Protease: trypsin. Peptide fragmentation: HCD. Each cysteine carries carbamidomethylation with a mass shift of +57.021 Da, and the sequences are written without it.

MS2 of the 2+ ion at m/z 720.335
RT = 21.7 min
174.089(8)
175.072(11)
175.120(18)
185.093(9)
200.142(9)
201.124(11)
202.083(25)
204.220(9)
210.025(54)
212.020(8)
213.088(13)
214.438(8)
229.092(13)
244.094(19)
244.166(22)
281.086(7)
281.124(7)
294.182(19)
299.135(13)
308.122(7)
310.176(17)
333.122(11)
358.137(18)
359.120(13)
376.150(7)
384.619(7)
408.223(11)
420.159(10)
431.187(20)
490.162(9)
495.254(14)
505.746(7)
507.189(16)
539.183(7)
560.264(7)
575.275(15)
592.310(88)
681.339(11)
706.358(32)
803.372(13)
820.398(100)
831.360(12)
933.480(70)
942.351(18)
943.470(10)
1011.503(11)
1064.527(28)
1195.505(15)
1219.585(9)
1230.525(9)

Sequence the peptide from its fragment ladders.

The 2+ precursor ion, m/z 720.335, has neutral mass 1438.655 Da.

y ions, from the C-terminus, starting at water plus a proton (19.018):
y2 294.182: +275.164 = a gap that fits F + K (order open)
y3 408.223: +114.041 = N
y4 495.254: +87.031 = S
y5 592.310: +97.056 = P
y6 706.358: +114.048 = N
y7 820.398: +114.040 = N
y8 933.480: +113.082 = L/I
y9 1064.527: +131.047 = M
Gap from the last y ion to MH+: 375.14 = residues not identified by this step

b series from the N-terminal end, starting value H+ (1.007):
b2 175.072: +174.065 = perhaps S + S
b4 376.150: +201.078 = a gap that fits N + S (order open)
b5 507.189: +131.039 = M

What the steps support is [gap 174.065][gap 201.078]MLNNPSN[gap 275.164]; they leave the rest open. Mass does not tell L from I, so L stands for either.

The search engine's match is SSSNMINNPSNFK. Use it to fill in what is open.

174.065 = SS (calculated 174.064)
201.078 = SN (calculated 201.075)
275.164 = FK (calculated 275.163)
Peptide mass: 1438.651 Da (calculated).

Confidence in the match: 99%
Assigned peaks: 820.40 y7+, 592.31 y5+, 933.48 y8+, 706.36 y6+, 1064.53 y9+, 202.08 SN internal, 244.09 b3-H2O+, 294.18 y2+, 358.14 b4-H2O+, 507.19 b5+, 575.28 y5-NH3+, 495.25 y4+, 229.09 NN internal, 803.37 y7-NH3+, 359.12 b4-NH3+, 299.14 NPS internal, 175.07 b2+, 333.12 SNM internal, 408.22 y3+, 420.16 SSNM internal, 490.16 b5-NH3+, 185.09 PS internal, 174.09 SN-CO internal, 281.12 NPS-H2O internal, 376.15 b4+